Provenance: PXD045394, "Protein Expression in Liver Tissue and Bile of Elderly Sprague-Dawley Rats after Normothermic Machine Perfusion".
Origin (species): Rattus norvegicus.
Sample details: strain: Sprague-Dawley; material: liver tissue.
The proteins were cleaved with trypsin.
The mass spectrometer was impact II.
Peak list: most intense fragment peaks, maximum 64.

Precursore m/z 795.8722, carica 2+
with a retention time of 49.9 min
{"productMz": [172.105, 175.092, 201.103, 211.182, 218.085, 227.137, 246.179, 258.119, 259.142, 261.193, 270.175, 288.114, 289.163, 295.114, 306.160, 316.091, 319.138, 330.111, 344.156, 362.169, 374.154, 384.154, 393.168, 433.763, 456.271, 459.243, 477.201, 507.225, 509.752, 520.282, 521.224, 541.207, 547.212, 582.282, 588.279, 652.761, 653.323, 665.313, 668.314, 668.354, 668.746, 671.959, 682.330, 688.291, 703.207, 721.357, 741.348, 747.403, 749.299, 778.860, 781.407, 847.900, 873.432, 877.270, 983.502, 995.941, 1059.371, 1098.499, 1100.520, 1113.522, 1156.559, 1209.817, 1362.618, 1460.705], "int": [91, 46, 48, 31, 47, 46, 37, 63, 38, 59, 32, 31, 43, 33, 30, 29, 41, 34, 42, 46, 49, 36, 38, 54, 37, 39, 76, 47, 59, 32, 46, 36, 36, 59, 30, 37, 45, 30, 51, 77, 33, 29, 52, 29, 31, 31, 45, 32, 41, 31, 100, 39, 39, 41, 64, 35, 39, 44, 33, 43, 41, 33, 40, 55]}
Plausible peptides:
- MPYTDAMIHEVQR [60%]
- another sequence or form [40%]
What each peak is: a2 at 201.10, b3-18 at 374.15, y5 at 668.35, y12-18(2+) at 721.36, y8 at 983.50